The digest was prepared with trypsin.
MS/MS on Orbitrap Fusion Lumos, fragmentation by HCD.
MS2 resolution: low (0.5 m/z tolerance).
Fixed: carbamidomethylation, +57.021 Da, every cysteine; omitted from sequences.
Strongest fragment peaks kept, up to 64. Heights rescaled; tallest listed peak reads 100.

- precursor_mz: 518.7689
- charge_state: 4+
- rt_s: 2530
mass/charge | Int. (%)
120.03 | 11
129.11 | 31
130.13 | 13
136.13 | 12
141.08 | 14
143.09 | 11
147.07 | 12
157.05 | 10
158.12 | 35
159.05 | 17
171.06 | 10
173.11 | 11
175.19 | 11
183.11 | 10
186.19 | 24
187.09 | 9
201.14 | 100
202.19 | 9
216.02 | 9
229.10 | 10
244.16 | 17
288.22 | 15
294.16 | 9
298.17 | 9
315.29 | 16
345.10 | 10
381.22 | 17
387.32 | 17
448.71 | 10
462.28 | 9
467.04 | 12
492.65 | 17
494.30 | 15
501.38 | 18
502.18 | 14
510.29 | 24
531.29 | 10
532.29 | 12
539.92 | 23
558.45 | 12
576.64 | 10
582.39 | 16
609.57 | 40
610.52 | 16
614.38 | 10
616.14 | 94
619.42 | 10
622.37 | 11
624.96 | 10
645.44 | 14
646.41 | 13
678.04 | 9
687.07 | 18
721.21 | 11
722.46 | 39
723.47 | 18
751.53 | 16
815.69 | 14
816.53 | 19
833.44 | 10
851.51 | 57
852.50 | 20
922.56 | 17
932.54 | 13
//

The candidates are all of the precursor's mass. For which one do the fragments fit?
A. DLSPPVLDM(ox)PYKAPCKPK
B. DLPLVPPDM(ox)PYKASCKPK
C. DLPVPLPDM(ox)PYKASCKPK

Choice A (DLSPPVLDM(ox)PYKAPCKPK). How many b and y ions match? 11 for A, 9 for B and 9 for C.

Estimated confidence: 99%
Assignments: 201.14 [a2]; 722.46 [b7 or b13^2]; 129.11 [y1-18]; 510.29 [b5]; 687.07 [b12^2]; 922.56 [y16^2]; 244.16 [y2]; 288.22 [a3]; 532.29 [y4]; 147.07 [y1]; 136.13 [imm Y]; 229.10 [b2]; 298.17 [b3-18]